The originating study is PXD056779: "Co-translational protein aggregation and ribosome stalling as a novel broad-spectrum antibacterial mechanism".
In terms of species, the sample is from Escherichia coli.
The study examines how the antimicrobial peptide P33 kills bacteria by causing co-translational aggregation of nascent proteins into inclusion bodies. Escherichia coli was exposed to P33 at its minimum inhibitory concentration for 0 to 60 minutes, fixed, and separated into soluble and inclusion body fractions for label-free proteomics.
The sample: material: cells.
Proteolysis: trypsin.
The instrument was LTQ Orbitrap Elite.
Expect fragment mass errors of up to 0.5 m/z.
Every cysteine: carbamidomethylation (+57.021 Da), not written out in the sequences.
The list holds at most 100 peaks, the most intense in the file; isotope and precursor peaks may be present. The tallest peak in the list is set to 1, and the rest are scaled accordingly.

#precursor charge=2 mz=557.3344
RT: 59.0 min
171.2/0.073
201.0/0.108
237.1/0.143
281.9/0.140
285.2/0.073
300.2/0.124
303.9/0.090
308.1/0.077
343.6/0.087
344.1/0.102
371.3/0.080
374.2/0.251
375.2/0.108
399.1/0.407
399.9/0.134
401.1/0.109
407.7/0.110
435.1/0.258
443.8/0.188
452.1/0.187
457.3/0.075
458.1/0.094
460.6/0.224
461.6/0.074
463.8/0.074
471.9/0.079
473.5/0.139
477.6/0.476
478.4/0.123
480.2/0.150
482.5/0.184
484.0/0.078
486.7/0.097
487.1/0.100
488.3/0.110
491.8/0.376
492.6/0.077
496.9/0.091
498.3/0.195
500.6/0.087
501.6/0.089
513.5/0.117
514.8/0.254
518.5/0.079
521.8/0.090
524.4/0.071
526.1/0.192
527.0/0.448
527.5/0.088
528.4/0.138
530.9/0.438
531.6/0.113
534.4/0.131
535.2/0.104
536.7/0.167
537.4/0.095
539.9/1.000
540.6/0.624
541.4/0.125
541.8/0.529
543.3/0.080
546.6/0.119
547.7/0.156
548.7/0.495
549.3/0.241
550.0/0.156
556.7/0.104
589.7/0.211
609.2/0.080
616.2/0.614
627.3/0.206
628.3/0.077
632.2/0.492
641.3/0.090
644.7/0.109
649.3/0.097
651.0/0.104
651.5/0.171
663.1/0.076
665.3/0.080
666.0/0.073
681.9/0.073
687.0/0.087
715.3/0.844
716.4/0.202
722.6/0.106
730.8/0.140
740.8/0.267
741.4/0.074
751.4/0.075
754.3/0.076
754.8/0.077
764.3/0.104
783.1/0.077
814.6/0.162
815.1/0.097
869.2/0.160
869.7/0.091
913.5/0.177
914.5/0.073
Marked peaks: 715.3 [y6+], 616.2 [y5+], 548.7 [precursor-H2O++], 399.1 [b4+], 374.2 [y3+], 627.3 [b6+], 716.4 [y6+ isotope], 498.3 [b5+], 913.5 [y8+], 814.6 [y7+], 300.2 [b3+], 407.7 [y7++], 201.0 [b2+], 487.1 [y4+], 609.2 [b6-H2O+], 628.3 [b6+ isotope], 457.3 [y8++], 914.5 [y8+ isotope]
Sequence: VTVVVELQAR
Confidence in the match: firm
Mods: none
Chemical formula: C49H88N14O15
Monoisotopic mass: 1112.6554 Da
Precursor error: -1.0 ppm
Intensity explained: 25%
Backbone bonds with an ion: 6 of 9
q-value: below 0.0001